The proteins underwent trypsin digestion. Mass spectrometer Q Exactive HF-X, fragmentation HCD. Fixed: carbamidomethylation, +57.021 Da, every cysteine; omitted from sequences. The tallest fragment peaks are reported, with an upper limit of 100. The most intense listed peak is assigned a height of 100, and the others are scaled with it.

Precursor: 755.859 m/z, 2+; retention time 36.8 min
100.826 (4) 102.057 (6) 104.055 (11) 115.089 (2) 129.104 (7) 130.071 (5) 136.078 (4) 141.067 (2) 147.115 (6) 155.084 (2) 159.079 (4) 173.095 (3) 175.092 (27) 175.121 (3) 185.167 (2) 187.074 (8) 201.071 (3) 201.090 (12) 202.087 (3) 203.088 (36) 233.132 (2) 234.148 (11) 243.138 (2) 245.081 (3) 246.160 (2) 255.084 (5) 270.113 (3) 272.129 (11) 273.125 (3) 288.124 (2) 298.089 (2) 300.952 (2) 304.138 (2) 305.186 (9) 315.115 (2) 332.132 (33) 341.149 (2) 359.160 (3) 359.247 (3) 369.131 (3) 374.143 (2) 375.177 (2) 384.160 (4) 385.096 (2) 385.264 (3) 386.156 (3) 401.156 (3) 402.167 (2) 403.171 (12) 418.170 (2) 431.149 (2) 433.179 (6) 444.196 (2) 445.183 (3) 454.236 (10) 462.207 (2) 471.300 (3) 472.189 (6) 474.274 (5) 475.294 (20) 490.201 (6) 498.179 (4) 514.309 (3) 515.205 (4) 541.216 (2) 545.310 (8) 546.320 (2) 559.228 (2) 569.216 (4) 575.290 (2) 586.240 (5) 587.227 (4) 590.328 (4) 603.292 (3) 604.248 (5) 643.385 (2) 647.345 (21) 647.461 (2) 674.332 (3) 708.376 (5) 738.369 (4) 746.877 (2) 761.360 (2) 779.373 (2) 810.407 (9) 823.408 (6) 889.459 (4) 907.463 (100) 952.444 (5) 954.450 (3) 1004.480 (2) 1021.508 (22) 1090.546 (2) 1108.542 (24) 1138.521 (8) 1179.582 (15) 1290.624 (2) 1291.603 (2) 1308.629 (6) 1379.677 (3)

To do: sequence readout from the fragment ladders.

The 2+ precursor ion, m/z 755.859, has neutral mass 1509.703 Da.

We read the y series from the C-terminus, starting from water plus a proton (19.018):
y1 147.115: +128.097 = K
y2 234.148: +87.033 = S
y3 305.186: +71.038 = A
y5 475.294: +170.108 = perhaps A + V, or G + L/I (order unknown)
y6 590.328: +115.034 = D
y7 647.345: +57.017 = G
y8 810.407: +163.062 = Y
y9 907.463: +97.056 = P
y10 1021.508: +114.045 = N
y11 1108.542: +87.034 = S
y12 1179.582: +71.040 = A
y13 1308.629: +129.047 = E
From: last y ion; to: whole peptide (MH+); difference: 202.08 = perhaps A + M, or T + T (order unknown)

Starting from a proton (1.007), the b series reads from the N-terminus:
b2 203.088: +202.081 = perhaps A + M, or T + T (order unknown)
b3 332.132: +129.044 = E
b4 403.171: +71.039 = A
b5 490.201: +87.030 = S
b6 604.248: +114.047 = N

What the steps support is {202.081}EASNPYGD{170.108}ASK; they leave the rest open.

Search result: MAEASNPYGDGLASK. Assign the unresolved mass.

MA weighs 202.078, for the gap of 202.081.
GL weighs 170.106, for the gap of 170.108.
Peptide mass: 1509.677 Da (calculated).

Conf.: confident
Peak identities: 147.12 is y(1); 234.15 is y(2); 305.19 is y(3); 475.29 is y(5); 590.33 is y(6); 647.35 is y(7); 810.41 is y(8); 907.46 is y(9); 454.24 is y(9)++; 1021.51 is y(10); 1108.54 is y(11); 1179.58 is y(12); 1308.63 is y(13); 203.09 is b(2); 332.13 is b(3); 403.17 is b(4); 490.20 is b(5); 604.25 is b(6); 129.10 is y(1)-H2O; 889.46 is y(9)-H2O; 1004.48 is y(10)-NH3; 1290.62 is y(13)-H2O; 1291.60 is y(13)-NH3; 472.19 is b(5)-H2O; 586.24 is b(6)-H2O; 587.23 is b(6)-NH3; 175.09 is a(2); 304.14 is a(3); 375.18 is a(4); 462.21 is a(5); 141.07 is AS-H2O internal; 159.08 is AS internal; 173.10 is AE-CO internal; 201.09 is AE internal; 202.09 is SN internal; 270.11 is EAS-H2O internal; 272.13 is AEA internal; 273.13 is ASN internal; 288.12 is EAS internal; 359.16 is AEAS internal; 402.17 is EASN internal; 433.18 is PYGD internal; 102.06 is imm E; 104.06 is imm M; 136.08 is imm Y